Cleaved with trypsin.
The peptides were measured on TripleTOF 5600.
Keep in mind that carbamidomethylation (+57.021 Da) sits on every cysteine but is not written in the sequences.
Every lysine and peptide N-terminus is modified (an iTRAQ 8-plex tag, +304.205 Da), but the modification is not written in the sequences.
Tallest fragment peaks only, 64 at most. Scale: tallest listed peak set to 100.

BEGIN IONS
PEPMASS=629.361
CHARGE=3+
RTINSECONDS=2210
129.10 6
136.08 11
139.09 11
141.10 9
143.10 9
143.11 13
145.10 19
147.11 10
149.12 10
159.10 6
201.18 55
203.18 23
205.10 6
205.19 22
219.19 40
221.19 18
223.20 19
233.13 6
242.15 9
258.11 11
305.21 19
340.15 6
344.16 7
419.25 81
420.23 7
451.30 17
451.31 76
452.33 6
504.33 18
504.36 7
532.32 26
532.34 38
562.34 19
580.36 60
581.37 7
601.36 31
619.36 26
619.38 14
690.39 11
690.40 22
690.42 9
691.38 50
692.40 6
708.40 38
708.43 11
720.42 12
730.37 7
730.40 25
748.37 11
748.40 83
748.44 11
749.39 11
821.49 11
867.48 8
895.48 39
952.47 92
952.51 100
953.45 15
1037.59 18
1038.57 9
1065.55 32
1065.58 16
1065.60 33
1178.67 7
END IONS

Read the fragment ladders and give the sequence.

The precursor ion (m/z 629.361, charge 3+) has a neutral mass of 1885.061 Da.

y fragments, read from the C-terminus, starting with one water and one proton (19.018):
y1 451.31: +432.29 = K(+304.21)
y2 580.36: +129.05 = E
y3 708.43: +128.07 = Q
y4 821.49: +113.06 = L/I
From the final y ion to the full peptide (MH+): 1064.58 = residues left unassigned

b ladder from the N-terminus, baseline proton = 1.007:
b1 419.25: +418.24 = N with the terminal +304.21
b2 532.34: +113.09 = L/I
b3 619.38: +87.04 = S
b4 748.40: +129.02 = E
b5 895.48: +147.08 = F
b6 952.51: +57.03 = G
b7 1065.58: +113.07 = L/I
b8 1178.67: +113.09 = L/I
From the last b ion to the whole peptide (MH+, less water): 689.39 = residues left unassigned

matched_peptide = NLSEFGLIQEK; calculated_mass = 1885.077 Da. The ladders do not distinguish L from I.

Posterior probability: 99%
Fragment ions: {"b6": 952.51, "b4": 748.40, "b1": 419.25, "y1": 451.31, "y2": 580.36, "y3-NH3": 691.38, "b5": 895.48, "b2": 532.34, "b3-H2O": 601.36, "b4-H2O": 730.40, "cleaved tag": 305.21, "y2-H2O": 562.34, "a2": 504.33, "a7": 1037.59, "b7": 1065.58, "b3": 619.38, "a4": 720.42, "y3": 708.43, "y4": 821.49, "int(IQ)": 242.15, "y3-H2O": 690.42, "a5": 867.48, "b8": 1178.67}